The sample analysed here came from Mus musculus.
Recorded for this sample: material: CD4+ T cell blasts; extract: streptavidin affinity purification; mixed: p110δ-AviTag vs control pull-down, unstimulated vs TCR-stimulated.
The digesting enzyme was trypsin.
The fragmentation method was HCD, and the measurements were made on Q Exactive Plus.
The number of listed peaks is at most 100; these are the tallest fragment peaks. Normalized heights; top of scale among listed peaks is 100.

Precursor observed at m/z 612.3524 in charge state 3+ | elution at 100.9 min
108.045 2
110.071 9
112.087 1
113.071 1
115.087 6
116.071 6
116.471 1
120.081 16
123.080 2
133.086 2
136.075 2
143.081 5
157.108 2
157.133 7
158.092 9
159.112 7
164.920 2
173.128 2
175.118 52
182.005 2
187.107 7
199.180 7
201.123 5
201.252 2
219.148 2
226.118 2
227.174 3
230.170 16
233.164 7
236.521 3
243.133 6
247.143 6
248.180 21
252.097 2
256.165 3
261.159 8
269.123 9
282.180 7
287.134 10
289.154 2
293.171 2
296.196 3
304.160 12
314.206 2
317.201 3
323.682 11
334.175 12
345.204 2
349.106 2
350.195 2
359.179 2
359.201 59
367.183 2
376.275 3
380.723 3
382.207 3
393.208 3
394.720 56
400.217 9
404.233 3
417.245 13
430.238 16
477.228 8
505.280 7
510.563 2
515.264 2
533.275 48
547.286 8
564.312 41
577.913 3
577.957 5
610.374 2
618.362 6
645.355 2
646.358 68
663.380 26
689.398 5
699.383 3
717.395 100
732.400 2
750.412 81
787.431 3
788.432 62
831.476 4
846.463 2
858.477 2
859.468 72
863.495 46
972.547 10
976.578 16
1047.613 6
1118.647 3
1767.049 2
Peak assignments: {"112.087": "R-NH3 immonium", "115.087": "int. AA-CO", "120.081": "F immonium", "143.081": "int. AA", "157.108": "y1-H2O", "158.092": "y1-NH3", "159.112": "int. SV-CO", "173.128": "int. LS-CO", "175.118": "y1", "187.107": "int. SV", "199.180": "int. LL-CO", "201.123": "int. LS", "219.148": "int. VF-CO", "227.174": "int. LL", "230.170": "whole tag", "233.164": "int. FL-CO", "243.133": "int. EL", "247.143": "int. VF", "256.165": "int. LAA", "261.159": "int. FL", "287.134": "y2-NH3", "296.196": "int. LLS-H2O", "304.160": "y2", "314.206": "int. LLS", "317.201": "b1", "323.682": "y5-NH3 2+", "334.175": "int. SVF", "400.217": "y3-NH3", "404.233": "b2", "417.245": "y3", "505.280": "a3", "515.264": "b3-H2O", "533.275": "b3", "547.286": "y4-NH3", "564.312": "y4", "618.362": "a4", "646.358": "b4", "663.380": "y5", "689.398": "a5", "699.383": "b5-H2O", "717.395": "b5", "732.400": "y6-H2O", "750.412": "y6", "788.432": "b6", "831.476": "a7", "846.463": "y7-NH3", "859.468": "b7", "863.495": "y7", "972.547": "b8", "976.578": "y8", "1047.613": "y9", "1118.647": "y10"}
Rank 1: (tmt)-SSELAAALLSVFLER
Est. probability: 0.99
Error: -2.7 ppm | Protein match: Extended synaptotagmin-1 (Esyt1, Q3U7R1) | Species: Mus musculus | Neutral mass: 1834.035 Da